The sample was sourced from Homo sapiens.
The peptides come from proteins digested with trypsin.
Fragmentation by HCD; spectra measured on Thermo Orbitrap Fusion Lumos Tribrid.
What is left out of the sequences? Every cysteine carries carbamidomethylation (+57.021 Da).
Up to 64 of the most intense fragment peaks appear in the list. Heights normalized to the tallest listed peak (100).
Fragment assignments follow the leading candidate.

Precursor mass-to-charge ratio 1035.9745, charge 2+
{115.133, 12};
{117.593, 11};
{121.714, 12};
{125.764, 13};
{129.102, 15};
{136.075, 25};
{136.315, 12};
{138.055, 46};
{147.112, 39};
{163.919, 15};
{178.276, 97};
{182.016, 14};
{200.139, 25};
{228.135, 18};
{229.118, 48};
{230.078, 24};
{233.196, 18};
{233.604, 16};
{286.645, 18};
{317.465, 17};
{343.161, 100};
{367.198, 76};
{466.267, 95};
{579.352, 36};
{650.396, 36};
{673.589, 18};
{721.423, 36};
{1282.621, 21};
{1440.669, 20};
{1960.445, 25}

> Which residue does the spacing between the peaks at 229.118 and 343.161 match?
The step is 114.043; asparagine (N) has residue mass 114.043 and matches it.

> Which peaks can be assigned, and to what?
y1 +K = 147.112, y3 +GY = 367.198, y4 +V = 466.267, y5 +I = 579.352, y6 +A = 650.396, y7 +A = 721.423, y12 = 1282.621, b2 +ID = 229.118, b3 +N = 343.161, y1-H2O = 129.102, internal-NL-CO = 200.139, internal-NL = 228.135, internal-DN = 230.078, imm. Y = 136.075

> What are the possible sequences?
IDNLM[Oxidation]ADGTCQDAAIVGYK - 0.99

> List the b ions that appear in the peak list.
b2 and b3.

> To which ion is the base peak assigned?
The ion at m/z 343.161 is b3, corresponding to the first 3 residues (IDN), charge 1+.